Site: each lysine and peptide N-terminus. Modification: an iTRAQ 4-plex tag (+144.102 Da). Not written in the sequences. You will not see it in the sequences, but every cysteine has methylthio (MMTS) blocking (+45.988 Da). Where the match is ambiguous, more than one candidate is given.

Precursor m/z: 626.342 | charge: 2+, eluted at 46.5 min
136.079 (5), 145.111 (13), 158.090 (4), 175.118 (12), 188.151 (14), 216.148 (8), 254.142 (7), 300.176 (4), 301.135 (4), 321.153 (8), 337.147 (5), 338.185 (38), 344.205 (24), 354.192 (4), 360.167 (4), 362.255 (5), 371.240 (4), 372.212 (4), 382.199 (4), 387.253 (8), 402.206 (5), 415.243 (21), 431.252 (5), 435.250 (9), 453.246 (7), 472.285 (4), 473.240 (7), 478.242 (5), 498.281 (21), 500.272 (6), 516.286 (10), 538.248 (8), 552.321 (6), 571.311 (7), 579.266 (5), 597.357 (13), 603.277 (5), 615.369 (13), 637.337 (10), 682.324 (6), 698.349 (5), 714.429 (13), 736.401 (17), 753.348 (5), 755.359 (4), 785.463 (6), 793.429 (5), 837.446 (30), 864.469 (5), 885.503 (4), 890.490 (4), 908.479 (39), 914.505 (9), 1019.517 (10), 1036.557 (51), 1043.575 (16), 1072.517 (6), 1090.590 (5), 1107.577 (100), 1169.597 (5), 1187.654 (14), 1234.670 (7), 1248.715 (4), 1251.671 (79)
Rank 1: AQATVVAEYR, very strong, 99%
Monoisotopic mass: 1250.6741 Da
Organism: Acidithiobacillus ferrooxidans
Neutral mass: 1250.669 Da
Fragment ions:
* 136.079 = Imm-Y
* 145.111 = cleaved tag
* 158.090 = y1-NH3
* 175.118 = y1
* 188.151 = a1
* 216.148 = b1
* 321.153 = y2-NH3
* 338.185 = y2
* 344.205 = b2
* 387.253 = a3
* 415.243 = b3
* 498.281 = b4-H2O
* 516.286 = b4
* 597.357 = b5-H2O
* 615.369 = b5
* 637.337 = y5
* 714.429 = b6
* 736.401 = y6
* 785.463 = b7
* 837.446 = y7
* 890.490 = y8-H2O
* 908.479 = y8
* 914.505 = b8
* 1019.517 = y9-NH3
* 1036.557 = y9

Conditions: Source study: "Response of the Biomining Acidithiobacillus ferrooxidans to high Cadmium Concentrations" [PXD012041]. Organism of origin: Acidithiobacillus ferrooxidans ATCC 53993. The study asks how the biomining acidophile Acidithiobacillus ferrooxidans ATCC 53993 copes with high cadmium concentrations. Cells grown without cadmium, cells adapted to 100 mM CdSO4 and cells given a 60 min shock in 75 mM CdSO4 were compared by iTRAQ 4-plex quantitative proteomics. The three labelled samples were pooled into one mix, which was injected three times as technical replicates. The sample: strain: ATCC 53993; material: cells; itraq mix: control (114), adapted to 100 mM CdSO4 (115), 60 min shock in 75 mM CdSO4 (116). The protease here was trypsin. The data come from TripleTOF 5600.